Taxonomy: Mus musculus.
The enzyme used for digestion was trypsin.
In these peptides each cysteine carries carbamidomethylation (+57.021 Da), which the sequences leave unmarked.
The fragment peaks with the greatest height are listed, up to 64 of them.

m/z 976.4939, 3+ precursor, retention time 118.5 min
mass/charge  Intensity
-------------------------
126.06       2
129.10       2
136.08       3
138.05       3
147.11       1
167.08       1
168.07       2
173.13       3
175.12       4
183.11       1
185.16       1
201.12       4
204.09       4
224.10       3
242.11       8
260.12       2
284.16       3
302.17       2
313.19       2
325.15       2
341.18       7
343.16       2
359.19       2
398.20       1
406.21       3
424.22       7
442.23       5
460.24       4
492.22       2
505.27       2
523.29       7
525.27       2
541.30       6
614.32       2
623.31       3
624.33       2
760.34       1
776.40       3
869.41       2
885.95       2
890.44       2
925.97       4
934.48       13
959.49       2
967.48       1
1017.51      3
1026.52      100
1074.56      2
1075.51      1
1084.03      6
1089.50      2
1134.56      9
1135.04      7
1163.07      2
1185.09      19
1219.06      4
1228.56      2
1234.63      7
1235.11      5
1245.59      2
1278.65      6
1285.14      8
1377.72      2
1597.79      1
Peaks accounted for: 175.12 is y_1 +R, 492.22 is y_4 +GME, 890.44 is y_7 +LRE, 1245.59 is y_10 +PEE, 885.95 is y_15^2+, 934.48 is y_16^2+ +P, 1026.52 is y_18^2+ +PS, 1084.03 is y_19^2+ +D, 1134.56 is y_20^2+ +T, 1185.09 is y_21^2+ +T, 1234.63 is y_22^2+ +V, 1285.14 is y_23^2+ +T, 260.12 is b_3 +GTT, 359.19 is b_4 +V, 460.24 is b_5 +T, 760.34 is y_6-NH3, 1228.56 is y_10-NH3, 925.97 is y_16-NH3^2+, 1017.51 is y_18-H2O^2+, 242.11 is b_3-H2O, 341.18 is b_4-H2O, 442.23 is b_5-H2O, 541.30 is b_6-H2O, 173.13 is internal TV-CO, 183.11 is internal TV-H2O, 201.12 is internal TV
Potential peptides:
1. GTTVTVTTDPSPPTITIPEELREGMER (confidence 99%)
PTMs: none | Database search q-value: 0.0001 | From protein: Sialoadhesin (Siglec1, Q62230) | Taxon: Mus musculus | Neutral mass: 2926.460 Da